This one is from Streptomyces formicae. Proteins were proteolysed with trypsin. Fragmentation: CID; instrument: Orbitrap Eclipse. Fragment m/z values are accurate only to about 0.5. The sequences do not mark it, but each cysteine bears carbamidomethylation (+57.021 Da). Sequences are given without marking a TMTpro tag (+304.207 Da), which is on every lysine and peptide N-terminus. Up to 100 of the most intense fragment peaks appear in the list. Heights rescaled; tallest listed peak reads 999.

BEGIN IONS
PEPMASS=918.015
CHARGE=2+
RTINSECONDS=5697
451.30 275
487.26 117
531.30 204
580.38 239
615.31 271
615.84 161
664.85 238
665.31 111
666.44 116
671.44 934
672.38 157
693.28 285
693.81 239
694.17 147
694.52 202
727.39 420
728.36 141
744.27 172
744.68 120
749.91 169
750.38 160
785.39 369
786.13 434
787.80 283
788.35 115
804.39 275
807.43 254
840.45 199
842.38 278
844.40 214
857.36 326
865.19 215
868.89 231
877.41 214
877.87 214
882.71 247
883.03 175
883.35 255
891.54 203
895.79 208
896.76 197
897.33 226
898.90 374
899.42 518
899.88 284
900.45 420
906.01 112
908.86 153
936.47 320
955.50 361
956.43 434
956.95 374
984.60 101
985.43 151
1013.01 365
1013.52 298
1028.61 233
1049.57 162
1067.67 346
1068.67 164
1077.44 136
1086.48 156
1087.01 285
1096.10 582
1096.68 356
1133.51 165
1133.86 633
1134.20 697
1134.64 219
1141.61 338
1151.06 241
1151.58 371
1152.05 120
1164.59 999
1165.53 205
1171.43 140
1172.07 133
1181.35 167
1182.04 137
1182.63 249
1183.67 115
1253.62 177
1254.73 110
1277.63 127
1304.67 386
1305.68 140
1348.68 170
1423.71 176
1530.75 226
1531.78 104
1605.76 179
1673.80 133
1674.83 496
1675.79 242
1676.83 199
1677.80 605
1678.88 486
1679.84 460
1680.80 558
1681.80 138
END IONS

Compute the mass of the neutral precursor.
1834.015 Da, i.e. (m/z − 1.00728) × 2.

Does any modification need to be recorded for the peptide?
Modifications to report: none.

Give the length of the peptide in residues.
14 residues long.

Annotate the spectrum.
487.26 is y5, 671.44 is y7 +LA, 899.42 is y9 +LD, 1028.61 is y10 +E, 1141.61 is y11 +L, 1304.67 is y12 +Y, 531.30 is b2 +PE, 807.43 is b4 +YL, 936.47 is b5 +E, 1049.57 is b6 +L, 1164.59 is b7 +D, 1277.63 is b8 +L, 1348.68 is b9 +A, 666.44 is a3, 908.86 is parent-H2O++, 672.38 is y7 iso1, 1165.53 is b7 iso1, 1305.68 is y12 iso1

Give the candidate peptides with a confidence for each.
- PEYLELDLAGAALR, 0.99

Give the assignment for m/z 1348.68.
The ion at m/z 1348.68 is b9, corresponding to the first 9 residues (PEYLELDLA), charge 1+.

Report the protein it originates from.
Trypsin-co-occurring domain-containing protein (KY5_6772c, A0A291QJ12), residues 2 to 15.

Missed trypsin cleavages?
Count: 0.